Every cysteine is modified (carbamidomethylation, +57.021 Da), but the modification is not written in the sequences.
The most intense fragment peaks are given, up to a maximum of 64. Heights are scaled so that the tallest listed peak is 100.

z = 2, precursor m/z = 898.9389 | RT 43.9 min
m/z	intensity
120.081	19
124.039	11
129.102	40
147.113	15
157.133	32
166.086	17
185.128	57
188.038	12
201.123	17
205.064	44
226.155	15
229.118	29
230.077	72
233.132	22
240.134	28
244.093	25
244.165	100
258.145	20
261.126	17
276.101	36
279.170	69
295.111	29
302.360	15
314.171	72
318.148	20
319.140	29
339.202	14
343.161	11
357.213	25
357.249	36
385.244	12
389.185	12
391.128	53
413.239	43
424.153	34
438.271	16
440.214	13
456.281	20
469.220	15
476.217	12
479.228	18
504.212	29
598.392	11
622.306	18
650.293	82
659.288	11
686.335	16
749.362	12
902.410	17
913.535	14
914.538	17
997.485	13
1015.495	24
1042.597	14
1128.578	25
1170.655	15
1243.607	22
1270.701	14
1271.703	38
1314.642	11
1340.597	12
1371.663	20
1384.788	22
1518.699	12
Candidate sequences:
  EKVVEDSDLLDAGM[+15.9949]IF, probability 99%
Mods: oxidation on M14
Theoretical neutral mass: 1795.8550 Da
Mass error: +4.6 ppm
Share of listed intensity explained: 36%
Bonds covered: 11 of 15
Neutral mass: 1795.863 Da
Termini: one end was not made by the enzyme
Peak assignments: Imm-F (120.081); y1 (166.086); b2-H2O (240.134); internal DAG (244.093); b2 (258.145); internal AGM[+15.9949] (276.101); y2 (279.170); internal GM[+15.9949]I (318.148); b3-H2O (339.202); b3 (357.213); internal AGM[+15.9949]I (389.185); internal DAGM[+15.9949] (391.128); internal LLDA (413.239); b4-H2O (438.271); b4 (456.281); b11++ (622.306); b13++ (686.335); b8 (902.410); b9-H2O (997.485); b9 (1015.495); b10 (1128.578); b11 (1243.607); b12 (1314.642); b13 (1371.663); b14 (1518.699)

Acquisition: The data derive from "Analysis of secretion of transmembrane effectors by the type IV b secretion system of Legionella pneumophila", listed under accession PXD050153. The sample was sourced from Legionella pneumophila. Protease used: trypsin. Instrument: Q Exactive (fragmentation by HCD).